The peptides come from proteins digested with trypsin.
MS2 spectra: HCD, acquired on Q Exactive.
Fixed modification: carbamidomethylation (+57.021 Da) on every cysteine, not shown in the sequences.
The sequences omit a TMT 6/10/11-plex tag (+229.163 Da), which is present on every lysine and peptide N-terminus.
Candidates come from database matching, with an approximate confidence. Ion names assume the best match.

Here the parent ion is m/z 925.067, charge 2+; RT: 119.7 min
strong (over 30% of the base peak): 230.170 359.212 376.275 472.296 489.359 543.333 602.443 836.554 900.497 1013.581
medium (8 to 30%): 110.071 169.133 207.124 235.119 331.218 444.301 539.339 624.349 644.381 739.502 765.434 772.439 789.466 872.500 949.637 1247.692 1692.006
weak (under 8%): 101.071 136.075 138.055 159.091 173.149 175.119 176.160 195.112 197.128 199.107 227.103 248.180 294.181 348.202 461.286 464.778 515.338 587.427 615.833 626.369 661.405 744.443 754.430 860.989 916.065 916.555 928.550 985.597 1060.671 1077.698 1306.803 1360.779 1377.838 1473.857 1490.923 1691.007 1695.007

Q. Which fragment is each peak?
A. {"y1": 376.275, "y2": 489.359, "y3": 602.443, "y4": 739.502, "y5": 836.554, "y6": 949.637, "y7": 1077.698, "y9": 1306.803, "y10": 1377.838, "y11": 1490.923, "b1": 359.212, "b2": 472.296, "b3": 543.333, "b4": 644.381, "b5": 772.439, "b6": 900.497, "b7": 1013.581, "b9": 1247.692, "b9++": 624.349, "b10": 1360.779, "b11": 1473.857, "y7-NH3": 1060.671, "b4-H2O": 626.369, "b5-H2O": 754.430, "b9-NH3++": 615.833, "a1": 331.218, "a2": 444.301, "a3": 515.338, "a5": 744.443, "a6": 872.500, "precursor-H2O++": 916.065, "precursor-NH3++": 916.555, "internal PH-CO": 207.124, "internal PH": 235.119, "internal LPH": 348.202, "internal LPHL": 461.286, "imm(Q)": 101.071, "imm(H)": 110.071, "intact tag": 230.170}

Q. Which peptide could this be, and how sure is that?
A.
#1 ELATQQLPHLLK: high

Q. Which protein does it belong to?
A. Protein S100-A13 (S100a13, P97352), residues 40 to 51.